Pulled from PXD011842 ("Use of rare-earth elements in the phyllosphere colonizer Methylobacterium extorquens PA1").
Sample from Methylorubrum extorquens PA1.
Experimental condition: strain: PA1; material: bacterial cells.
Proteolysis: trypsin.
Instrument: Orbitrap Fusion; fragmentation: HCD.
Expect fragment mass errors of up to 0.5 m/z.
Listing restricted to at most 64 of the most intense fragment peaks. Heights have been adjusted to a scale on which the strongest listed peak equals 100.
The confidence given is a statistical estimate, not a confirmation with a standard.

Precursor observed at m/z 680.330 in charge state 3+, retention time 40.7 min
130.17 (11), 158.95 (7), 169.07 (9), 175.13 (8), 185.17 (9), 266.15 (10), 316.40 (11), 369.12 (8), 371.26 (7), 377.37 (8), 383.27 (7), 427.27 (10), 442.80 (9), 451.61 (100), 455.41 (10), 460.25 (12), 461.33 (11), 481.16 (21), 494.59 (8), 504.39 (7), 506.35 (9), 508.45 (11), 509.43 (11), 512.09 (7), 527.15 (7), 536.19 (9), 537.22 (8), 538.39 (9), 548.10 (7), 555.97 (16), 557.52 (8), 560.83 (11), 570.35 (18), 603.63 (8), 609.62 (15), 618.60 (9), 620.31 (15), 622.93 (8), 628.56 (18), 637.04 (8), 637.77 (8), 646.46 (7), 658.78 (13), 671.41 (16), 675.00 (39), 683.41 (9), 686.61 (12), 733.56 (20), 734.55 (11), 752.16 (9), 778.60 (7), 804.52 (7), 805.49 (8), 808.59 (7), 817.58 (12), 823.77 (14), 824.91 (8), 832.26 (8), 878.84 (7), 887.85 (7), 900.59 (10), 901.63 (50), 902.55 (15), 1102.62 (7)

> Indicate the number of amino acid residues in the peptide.
Peptide length = 18 residues.

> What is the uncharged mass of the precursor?
Result 2037.968 Da; calc: (m/z − 1.00728) × 3.

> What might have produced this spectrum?
1) HQKVWEEGGSPALNEAMR, probability 99%

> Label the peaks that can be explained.
175.13: y1
377.37: y3
506.35: y4
620.31: y5
733.56: y6
804.52: y7
901.63: y8
451.61: y8^2+
1102.62: y11
887.85: y16^2+
266.15: b2
808.59: b6
618.60: b11^2+
832.26: b15^2+
609.62: b11-18^2+
734.55: y6 isotope
902.55: y8 isotope

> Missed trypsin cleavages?
It contains 1, located after K3.

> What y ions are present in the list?
y1, y3, y4, y5, y6, y7, y8, y11 and y16.

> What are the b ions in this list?
b2, b6, b11 and b15.